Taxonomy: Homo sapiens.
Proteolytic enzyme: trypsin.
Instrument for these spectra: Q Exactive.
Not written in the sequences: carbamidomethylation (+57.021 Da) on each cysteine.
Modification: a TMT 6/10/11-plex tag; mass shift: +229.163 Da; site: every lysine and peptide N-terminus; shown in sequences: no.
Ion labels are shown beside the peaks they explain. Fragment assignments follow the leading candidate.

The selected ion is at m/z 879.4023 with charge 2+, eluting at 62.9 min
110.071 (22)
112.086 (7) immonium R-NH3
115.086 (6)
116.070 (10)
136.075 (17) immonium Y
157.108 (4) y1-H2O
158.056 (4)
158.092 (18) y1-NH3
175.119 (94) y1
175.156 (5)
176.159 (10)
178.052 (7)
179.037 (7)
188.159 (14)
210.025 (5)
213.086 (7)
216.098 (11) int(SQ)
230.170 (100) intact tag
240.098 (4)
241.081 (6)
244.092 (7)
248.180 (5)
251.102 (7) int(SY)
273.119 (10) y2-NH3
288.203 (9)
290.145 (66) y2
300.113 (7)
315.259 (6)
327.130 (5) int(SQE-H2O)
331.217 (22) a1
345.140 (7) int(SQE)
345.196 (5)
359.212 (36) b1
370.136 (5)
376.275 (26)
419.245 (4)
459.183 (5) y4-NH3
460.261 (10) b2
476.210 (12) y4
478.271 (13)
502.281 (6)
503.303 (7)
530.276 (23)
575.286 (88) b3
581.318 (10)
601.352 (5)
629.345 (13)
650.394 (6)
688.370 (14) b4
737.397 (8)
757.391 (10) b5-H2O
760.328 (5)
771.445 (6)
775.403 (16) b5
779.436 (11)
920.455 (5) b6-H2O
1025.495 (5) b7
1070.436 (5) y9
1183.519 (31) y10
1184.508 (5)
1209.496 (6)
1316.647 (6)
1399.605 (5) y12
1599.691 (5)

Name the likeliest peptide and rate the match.
ETN(deam)ISYSQEADDR (0.99)

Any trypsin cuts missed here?
The peptide contains none.

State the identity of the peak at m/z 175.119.
Ion y1 is the peak at m/z 175.119: the last residue (R), charge 1+.

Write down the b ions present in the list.
b1, b2, b3, b4, b5 and b7.